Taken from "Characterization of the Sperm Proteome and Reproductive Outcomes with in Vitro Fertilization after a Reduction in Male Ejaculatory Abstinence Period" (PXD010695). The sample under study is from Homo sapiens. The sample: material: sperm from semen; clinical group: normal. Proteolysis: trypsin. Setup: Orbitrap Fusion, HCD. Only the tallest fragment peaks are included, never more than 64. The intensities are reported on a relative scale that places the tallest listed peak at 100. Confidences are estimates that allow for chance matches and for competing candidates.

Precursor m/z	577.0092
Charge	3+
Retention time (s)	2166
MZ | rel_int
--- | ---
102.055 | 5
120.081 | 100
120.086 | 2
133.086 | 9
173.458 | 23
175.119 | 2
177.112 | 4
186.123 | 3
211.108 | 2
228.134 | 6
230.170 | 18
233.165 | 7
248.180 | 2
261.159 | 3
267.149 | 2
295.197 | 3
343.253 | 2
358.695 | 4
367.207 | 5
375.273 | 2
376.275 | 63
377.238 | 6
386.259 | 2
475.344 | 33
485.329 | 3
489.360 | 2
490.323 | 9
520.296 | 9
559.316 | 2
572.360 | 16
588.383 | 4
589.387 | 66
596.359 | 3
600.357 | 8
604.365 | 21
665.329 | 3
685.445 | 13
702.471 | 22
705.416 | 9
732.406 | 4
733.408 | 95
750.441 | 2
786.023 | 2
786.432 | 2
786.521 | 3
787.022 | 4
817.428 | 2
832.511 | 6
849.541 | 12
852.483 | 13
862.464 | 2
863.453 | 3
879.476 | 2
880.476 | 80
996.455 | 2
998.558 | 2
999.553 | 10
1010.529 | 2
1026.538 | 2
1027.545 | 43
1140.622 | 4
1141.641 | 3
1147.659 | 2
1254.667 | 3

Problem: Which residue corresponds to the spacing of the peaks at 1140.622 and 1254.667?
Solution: Here the gap is 114.045, a match for asparagine (N) with its residue mass of 114.043.

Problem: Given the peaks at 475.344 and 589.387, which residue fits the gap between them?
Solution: With a residue mass of 114.043, asparagine (N) matches the gap of 114.043.

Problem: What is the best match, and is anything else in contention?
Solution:
1. (tmt)-FLNEFFLNVK(tmt) (prob. 0.99)

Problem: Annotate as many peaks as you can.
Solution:
ion	m/z
immonium E	102.055
immonium F	120.081
int(LN)	228.134
intact tag	230.170
int(FL-CO)	233.165
int(FL)	261.159
y3++	295.197
y1	376.275
b1	377.238
y2	475.344
b2	490.323
y3-NH3	572.360
y3	589.387
b3	604.365
y4-NH3	685.445
y4	702.471
a4	705.416
b4	733.408
y5-NH3	832.511
y5	849.541
a5	852.483
b5-H2O	862.464
b5-NH3	863.453
b5	880.476
a6	999.553
b6	1027.545
b7	1140.622
b8	1254.667

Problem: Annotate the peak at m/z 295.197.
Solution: It is y3++ at m/z 295.197: the last 3 residues (NVK), charge 2+.

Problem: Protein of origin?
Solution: Cysteine--tRNA ligase, cytoplasmic (CARS1, P49589), residues 458 to 467.